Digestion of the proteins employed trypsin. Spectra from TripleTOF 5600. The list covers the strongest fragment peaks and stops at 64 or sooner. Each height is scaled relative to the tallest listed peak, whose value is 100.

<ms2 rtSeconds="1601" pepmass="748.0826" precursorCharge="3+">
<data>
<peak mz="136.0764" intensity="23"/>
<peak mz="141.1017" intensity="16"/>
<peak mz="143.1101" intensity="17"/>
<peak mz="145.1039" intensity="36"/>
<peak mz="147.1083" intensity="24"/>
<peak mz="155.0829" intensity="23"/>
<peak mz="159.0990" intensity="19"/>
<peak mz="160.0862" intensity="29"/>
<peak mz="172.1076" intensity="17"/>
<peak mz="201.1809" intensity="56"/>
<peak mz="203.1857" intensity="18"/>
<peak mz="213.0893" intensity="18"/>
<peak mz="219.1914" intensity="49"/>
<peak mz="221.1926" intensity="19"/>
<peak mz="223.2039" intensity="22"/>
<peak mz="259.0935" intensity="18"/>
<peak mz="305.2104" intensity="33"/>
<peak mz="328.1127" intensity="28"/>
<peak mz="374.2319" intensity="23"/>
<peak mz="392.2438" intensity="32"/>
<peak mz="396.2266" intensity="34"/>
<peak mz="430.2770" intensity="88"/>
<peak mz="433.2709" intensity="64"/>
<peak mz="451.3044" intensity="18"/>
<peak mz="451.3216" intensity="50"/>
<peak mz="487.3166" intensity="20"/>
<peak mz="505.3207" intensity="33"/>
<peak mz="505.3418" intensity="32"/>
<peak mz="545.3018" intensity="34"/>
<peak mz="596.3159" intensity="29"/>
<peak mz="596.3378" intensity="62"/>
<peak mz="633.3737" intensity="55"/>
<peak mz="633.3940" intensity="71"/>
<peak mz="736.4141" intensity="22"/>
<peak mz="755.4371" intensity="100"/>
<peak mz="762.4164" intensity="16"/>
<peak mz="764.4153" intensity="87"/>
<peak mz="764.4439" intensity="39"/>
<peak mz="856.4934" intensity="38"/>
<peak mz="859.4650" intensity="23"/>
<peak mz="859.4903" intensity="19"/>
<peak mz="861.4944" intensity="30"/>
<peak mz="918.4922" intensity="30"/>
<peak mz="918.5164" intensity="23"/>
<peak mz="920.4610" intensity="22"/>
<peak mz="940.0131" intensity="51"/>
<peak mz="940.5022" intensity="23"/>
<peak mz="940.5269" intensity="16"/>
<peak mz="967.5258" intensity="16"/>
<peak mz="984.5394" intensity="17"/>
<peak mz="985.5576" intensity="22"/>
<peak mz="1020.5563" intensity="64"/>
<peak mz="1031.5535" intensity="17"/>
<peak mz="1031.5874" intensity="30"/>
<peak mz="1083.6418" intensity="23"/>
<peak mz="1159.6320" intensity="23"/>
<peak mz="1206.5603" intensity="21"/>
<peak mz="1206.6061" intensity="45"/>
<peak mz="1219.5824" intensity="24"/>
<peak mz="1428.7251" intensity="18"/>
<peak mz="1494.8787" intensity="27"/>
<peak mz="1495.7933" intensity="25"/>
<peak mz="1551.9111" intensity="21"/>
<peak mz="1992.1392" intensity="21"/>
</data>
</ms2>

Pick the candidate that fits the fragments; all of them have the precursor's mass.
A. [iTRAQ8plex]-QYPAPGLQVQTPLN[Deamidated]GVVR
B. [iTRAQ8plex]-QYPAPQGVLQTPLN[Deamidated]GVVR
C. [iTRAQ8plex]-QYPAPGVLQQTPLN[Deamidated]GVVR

A - [iTRAQ8plex]-QYPAPGLQVQTPLN[Deamidated]GVVR. A count of matched b and y ions gives 12 for A, 9 for B and 10 for C.

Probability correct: 99%
Assigned peaks: 430.2770 -> y4, 545.3018 -> y5 +N[Deamidated], 755.4371 -> y7 +PL, 856.4934 -> y8 +T, 984.5394 -> y9 +Q, 433.2709 -> b1 +[iTRAQ8plex]-Q, 596.3378 -> b2 +Y, 764.4153 -> b4 +PA, 861.4944 -> b5 +P, 918.4922 -> b6 +G, 1031.5874 -> b7 +L, 1159.6320 -> b8 +Q, 967.5258 -> y9-NH3, 136.0764 -> Imm-Y, 305.2104 -> intact tag